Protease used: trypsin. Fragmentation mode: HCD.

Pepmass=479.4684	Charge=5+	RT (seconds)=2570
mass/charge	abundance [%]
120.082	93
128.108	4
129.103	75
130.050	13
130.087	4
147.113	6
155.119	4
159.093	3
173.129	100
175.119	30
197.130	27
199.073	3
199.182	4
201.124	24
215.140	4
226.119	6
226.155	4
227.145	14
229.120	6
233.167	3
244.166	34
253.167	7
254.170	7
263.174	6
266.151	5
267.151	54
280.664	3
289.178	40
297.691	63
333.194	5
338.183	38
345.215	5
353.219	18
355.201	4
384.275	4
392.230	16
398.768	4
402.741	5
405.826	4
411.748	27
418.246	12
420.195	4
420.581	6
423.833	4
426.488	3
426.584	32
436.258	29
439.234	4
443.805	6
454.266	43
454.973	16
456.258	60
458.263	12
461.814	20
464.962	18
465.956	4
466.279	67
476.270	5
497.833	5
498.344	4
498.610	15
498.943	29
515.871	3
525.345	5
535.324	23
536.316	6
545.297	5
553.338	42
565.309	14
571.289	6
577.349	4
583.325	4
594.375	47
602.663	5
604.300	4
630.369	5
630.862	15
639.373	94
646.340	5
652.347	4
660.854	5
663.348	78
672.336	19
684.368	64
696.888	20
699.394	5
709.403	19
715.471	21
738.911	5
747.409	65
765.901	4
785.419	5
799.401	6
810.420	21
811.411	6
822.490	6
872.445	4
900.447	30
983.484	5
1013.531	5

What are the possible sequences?
EIKTVESITDIRADIDKKYR
Conf.: 0.99

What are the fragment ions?
y1+ = 175.119, y2+ = 338.183, y3+ = 466.279, y4+ = 594.375, y4++ = 297.691, y5+ = 709.403, y5++ = 355.201, y6+ = 822.490, y6++ = 411.748, y10++ = 639.373, y10+++ = 426.584, y11++ = 696.888, y12++ = 747.409, y12+++ = 498.610, y14+++ = 565.309, y4-NH3+ = 577.349, y4-NH3++ = 289.178, y6-H2O++ = 402.741, y10-H2O++ = 630.369, y10-NH3++ = 630.862, b3-H2O+ = 353.219, b4-H2O+ = 454.266, b5-H2O+ = 553.338, a2+ = 215.140, TV-CO internal = 173.129, TV internal = 201.124, VE internal = 229.120, DIRA internal = 456.258, KTVE internal = 458.263

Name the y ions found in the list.
y1, y2, y3, y4, y5, y6, y10, y11, y12 and y14.

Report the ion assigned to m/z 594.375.
Identity of m/z 594.375: y4+ - the last 4 residues (KKYR), charge 1+.

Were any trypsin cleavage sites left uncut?
4 altogether: after K3, R12, K17 and K18.

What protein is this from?
Lysosome-associated membrane glycoprotein 1 (LAMP1, P11279), residues 135 to 154.